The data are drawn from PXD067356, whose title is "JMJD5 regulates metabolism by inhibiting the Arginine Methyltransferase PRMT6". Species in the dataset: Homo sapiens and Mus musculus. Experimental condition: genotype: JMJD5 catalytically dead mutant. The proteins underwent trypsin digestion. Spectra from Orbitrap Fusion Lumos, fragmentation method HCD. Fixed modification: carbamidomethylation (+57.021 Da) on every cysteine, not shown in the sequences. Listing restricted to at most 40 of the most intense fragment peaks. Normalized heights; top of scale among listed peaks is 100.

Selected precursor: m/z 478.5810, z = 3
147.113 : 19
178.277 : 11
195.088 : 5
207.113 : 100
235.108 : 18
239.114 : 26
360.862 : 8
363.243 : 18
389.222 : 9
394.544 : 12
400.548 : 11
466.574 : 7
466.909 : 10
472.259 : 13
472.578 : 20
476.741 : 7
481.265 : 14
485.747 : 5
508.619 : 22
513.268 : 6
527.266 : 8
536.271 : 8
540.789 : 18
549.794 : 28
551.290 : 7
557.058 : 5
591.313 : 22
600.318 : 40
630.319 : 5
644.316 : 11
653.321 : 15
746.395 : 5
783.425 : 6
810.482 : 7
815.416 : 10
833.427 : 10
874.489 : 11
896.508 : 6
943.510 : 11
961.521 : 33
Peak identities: 147.113 [y1 +K] | 874.489 [y7] | 961.521 [y8 +S] | 481.265 [y8^2+] | 549.794 [y9^2+ +H] | 600.318 [y10^2+ +T] | 400.548 [y10^3+] | 235.108 [b2 +SF] | 644.316 [b11^2+] | 943.510 [y8-H2O] | 472.259 [y8-H2O^2+] | 540.789 [y9-H2O^2+] | 591.313 [y10-H2O^2+] | 207.113 [a2] | 472.578 [parent-H2O^3+] | 239.114 [internal TH]
Matches: {"SFTHSSTFRVHK": 0.90}
Modified residues: none
Monoisotopic mass: 1432.7211 Da
Mass error: +0.0 ppm
Share of listed intensity explained: 65%
Backbone bonds with an ion: 5 of 11
Stretches of unproven order: S1-F2, S6-H11